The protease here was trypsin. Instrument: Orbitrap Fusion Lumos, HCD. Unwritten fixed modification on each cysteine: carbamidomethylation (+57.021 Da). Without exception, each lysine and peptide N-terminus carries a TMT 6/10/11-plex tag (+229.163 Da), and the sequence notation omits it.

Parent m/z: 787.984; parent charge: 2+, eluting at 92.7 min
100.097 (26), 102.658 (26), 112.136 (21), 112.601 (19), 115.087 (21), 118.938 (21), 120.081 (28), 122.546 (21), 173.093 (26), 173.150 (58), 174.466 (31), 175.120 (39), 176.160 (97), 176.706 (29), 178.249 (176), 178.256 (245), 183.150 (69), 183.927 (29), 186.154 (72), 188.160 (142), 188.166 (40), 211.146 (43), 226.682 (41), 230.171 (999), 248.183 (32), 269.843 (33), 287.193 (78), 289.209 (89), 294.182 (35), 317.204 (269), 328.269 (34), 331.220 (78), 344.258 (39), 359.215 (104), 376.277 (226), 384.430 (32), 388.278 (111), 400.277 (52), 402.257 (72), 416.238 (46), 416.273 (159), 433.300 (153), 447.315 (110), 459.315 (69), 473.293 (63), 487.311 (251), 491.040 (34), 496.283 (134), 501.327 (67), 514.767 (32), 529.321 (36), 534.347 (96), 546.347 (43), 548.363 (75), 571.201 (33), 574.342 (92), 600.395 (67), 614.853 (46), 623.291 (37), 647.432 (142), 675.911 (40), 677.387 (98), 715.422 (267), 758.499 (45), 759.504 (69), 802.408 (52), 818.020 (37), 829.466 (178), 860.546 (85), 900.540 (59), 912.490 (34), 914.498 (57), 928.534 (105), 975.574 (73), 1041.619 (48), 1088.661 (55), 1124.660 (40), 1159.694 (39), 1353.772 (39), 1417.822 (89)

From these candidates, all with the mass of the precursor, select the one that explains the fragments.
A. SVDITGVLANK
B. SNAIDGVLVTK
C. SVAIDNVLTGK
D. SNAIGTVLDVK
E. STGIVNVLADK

C

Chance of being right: 99%
Fragment matches:
| m/z | ion |
|---|---|
| 230.171 | whole tag |
| 289.209 | a1 |
| 317.204 | b1 |
| 376.277 | y1 |
| 388.278 | a2 |
| 416.273 | b2 |
| 433.300 | y2 |
| 459.315 | a3 |
| 487.311 | b3 |
| 534.347 | y3 |
| 600.395 | b4 |
| 647.432 | y4 |
| 715.422 | b5 |
| 829.466 | b6 |
| 860.546 | y6 |
| 900.540 | a7 |
| 928.534 | b7 |
| 975.574 | y7 |
| 1041.619 | b8 |
| 1088.661 | y8 |
| 1124.660 | b9-H2O |
| 1159.694 | y9 |